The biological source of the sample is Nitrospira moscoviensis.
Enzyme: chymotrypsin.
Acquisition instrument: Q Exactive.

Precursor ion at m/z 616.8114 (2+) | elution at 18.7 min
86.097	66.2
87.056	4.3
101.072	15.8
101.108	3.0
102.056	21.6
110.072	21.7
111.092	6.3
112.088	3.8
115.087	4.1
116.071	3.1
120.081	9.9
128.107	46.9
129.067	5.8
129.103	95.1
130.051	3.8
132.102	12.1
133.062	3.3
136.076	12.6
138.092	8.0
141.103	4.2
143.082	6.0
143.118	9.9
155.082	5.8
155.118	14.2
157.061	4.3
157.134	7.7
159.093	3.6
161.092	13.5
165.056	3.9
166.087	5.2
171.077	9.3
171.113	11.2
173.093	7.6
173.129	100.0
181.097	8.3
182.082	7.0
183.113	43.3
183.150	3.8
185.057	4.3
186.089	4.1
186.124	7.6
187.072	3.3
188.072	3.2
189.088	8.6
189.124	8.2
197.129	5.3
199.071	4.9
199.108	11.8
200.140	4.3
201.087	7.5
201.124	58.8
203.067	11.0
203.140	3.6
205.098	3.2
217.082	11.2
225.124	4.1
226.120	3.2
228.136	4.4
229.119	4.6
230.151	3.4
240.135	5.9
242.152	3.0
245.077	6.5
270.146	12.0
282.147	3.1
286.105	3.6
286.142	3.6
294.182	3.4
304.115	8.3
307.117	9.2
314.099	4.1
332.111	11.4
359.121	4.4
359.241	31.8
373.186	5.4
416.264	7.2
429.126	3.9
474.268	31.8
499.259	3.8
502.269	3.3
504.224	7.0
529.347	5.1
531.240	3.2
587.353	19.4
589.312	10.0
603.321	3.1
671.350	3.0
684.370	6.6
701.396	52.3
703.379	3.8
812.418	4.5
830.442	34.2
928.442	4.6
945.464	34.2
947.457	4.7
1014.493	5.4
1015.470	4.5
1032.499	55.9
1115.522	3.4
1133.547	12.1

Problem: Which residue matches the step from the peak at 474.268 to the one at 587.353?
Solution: Gap of 113.085 observed, consistent with residue mass 113.084 for leucine or isoleucine (L/I).

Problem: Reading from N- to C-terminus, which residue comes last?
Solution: L/I, leucine or isoleucine.

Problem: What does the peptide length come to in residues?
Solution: It contains 11 residues.

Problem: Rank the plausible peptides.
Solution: VTSN[+0.9840]ENLDRAL
Chance of being right: 99%

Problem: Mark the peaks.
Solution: 132.10 y1, 203.14 y2, 359.24 y3, 474.27 y4, 587.35 y5, 294.18 y5(2+), 701.40 y6, 830.44 y7, 945.46 y8, 1032.50 y9, 1133.55 y10, 201.12 b2, 684.37 y6-NH3, 928.44 y8-NH3, 1014.49 y9-H2O, 1015.47 y9-NH3, 183.11 b2-H2O, 270.15 b3-H2O, 173.13 a2, 161.09 int(TS-CO), 171.08 int(TS-H2O), 185.06 int(SN[+0.9840]-H2O), 189.09 int(TS), 200.14 int(NL-CO), 203.07 int(SN[+0.9840]), 217.08 int(N[+0.9840]E-CO), 228.14 int(NL), 229.12 int(LD), 245.08 int(N[+0.9840]E), 286.11 int(TSN[+0.9840]-H2O), 304.12 int(TSN[+0.9840]), 314.10 int(SN[+0.9840]E-H2O), 332.11 int(SN[+0.9840]E), 359.12 int(N[+0.9840]EN), 86.10 immonium L/I, 87.06 immonium N, 102.06 immonium E, 112.09 immonium R-NH3

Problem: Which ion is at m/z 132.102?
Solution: Ion y1 is the peak at m/z 132.102: the last residue (L), charge 1+.